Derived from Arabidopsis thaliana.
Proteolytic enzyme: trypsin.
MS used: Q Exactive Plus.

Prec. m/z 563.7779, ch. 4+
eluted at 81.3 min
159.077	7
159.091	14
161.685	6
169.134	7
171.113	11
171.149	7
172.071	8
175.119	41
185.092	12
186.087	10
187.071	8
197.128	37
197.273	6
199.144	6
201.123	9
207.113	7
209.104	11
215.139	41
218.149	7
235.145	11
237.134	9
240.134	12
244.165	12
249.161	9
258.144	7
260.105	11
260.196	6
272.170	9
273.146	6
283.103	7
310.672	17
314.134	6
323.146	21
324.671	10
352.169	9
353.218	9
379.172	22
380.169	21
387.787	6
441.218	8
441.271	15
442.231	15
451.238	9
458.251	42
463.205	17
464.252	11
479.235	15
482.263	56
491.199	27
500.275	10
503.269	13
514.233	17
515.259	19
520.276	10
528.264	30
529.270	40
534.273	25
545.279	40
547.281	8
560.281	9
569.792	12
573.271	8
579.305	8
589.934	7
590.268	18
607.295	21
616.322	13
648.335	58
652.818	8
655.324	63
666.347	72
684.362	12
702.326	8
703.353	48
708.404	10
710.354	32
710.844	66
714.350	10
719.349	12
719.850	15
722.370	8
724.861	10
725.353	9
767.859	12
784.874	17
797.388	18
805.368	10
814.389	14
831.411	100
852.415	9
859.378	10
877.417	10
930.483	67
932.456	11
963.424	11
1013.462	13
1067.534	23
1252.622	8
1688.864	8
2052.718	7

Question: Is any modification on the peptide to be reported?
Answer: No.

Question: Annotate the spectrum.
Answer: y1 at 175.119 | y3 at 458.251 | y4 at 545.279 | y4(2+) at 273.146 | y5 at 616.322 | y6 at 703.353 | y7 at 831.411 | y8 at 930.483 | y9 at 1067.534 | y9(2+) at 534.273 | y10(2+) at 569.792 | y11 at 1252.622 | y12(2+) at 655.324 | y13(2+) at 719.349 | y14(2+) at 784.874 | b4 at 500.275 | b6 at 684.362 | y7-17 at 814.389 | y13-18(2+) at 710.354 | y13-17(2+) at 710.844 | b3-18 at 353.218 | b4-18 at 482.263 | b6-18 at 666.347 | b7-18 at 797.388 | a2 at 215.139 | internal SA at 159.077 | internal GN at 172.071 | internal PS at 185.092 | internal QG at 186.087 | internal AH at 209.104 | internal HV at 237.134 | internal KE-18 at 240.134 | internal KE at 258.144 | internal MQ at 260.105 | internal EPS at 314.134 | internal NAH at 323.146 | internal GNAH at 380.169 | internal KEPS at 442.231 | imm W at 159.091 | y13(2+)+i at 719.850

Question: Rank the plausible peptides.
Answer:
1. ELKEPSMQGNAHVQSASPWR (almost certain)

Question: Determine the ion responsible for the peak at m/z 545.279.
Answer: m/z: 545.279 | Ion: y4 | Description: the last 4 residues (SPWR), charge 1+